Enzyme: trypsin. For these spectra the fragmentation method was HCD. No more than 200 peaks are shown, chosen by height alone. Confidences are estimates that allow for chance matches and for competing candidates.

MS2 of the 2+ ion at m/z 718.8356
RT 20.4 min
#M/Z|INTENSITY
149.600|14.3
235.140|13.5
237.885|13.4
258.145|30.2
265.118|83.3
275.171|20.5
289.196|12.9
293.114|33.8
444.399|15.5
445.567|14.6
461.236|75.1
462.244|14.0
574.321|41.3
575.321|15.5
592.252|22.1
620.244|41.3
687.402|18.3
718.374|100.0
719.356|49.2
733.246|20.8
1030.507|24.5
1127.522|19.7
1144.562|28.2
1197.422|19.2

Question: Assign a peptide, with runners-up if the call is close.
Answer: YENNNDIIGEQK [near certain]

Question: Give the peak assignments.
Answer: 258.145 y2-NH3, 265.118 a2, 275.171 y2, 293.114 b2, 461.236 y4, 462.244 y4 M+1, 574.321 y5, 575.321 y5 M+1, 687.402 y6, 733.246 b6-NH3, 1144.562 y10

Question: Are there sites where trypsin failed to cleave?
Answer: None.

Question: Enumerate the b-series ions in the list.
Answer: b2.

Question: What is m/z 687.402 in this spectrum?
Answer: Assignment for m/z 687.402: y6, i.e. the last 6 residues (IIGEQK), charge 1+.